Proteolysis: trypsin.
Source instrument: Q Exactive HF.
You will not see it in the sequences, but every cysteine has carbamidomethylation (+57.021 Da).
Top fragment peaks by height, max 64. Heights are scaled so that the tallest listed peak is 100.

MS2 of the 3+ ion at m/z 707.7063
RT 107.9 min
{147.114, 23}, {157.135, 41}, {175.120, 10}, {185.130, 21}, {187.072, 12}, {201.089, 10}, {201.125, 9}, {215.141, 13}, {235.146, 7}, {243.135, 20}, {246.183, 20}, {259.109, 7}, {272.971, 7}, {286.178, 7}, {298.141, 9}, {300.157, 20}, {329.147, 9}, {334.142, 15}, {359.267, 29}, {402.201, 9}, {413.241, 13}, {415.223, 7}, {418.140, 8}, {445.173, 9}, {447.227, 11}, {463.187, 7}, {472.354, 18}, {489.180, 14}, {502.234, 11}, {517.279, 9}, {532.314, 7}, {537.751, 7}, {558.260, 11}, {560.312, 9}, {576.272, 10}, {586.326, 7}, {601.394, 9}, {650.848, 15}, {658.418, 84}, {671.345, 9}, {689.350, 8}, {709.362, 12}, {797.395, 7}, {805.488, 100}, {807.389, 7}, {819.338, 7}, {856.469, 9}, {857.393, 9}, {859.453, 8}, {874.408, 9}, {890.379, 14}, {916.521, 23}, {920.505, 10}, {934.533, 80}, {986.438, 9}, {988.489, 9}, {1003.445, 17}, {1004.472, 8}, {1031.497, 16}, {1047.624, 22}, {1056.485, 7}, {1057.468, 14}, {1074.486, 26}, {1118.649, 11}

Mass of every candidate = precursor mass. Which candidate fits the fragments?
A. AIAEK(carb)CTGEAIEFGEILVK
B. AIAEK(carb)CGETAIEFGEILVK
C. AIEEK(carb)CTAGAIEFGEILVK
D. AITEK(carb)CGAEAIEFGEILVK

It is D, AITEK(carb)CGAEAIEFGEILVK.

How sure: 90%
Peaks accounted for:
805.488 → y7
658.418 → y6
934.533 → y8
157.135 → a2
359.267 → y3
1074.486 → b10
916.521 → y8-H2O
147.114 → y1
1047.624 → y9
185.130 → b2
300.157 → internal-GEI
243.135 → internal-IE
246.183 → y2
472.354 → y4
1003.445 → b9
334.142 → internal-EFG
1057.468 → b10-NH3
215.141 → internal-IT
413.241 → internal-GEIL
187.072 → internal-GE
1118.649 → y10
502.234 → b9(2+)
447.227 → internal-IEFG
201.089 → internal-AE
402.201 → internal-TEK(carb)
874.408 → b8
857.393 → b8-NH3
601.394 → y5
986.438 → b9-NH3
329.147 → internal-GAEA
418.140 → internal-CGAE
1056.485 → b10-H2O
537.751 → b10(2+)
286.178 → b3
415.223 → b4
586.326 → b5
463.187 → internal-EFGE